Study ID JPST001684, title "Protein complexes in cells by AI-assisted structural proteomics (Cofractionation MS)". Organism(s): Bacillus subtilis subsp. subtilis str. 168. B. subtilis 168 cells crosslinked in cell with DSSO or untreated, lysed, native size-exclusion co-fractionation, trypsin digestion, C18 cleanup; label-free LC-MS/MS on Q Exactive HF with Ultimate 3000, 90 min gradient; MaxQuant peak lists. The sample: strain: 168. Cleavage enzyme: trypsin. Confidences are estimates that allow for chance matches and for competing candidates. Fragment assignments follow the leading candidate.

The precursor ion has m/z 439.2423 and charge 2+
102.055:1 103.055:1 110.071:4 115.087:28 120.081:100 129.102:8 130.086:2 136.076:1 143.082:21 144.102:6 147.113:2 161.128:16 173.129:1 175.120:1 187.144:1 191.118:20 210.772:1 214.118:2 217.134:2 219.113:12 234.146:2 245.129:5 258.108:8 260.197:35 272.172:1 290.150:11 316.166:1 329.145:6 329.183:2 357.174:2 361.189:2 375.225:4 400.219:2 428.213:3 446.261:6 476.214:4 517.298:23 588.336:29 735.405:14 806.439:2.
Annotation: none
Proposed sequence: no peptide assigned
Neutral mass: 876.470 Da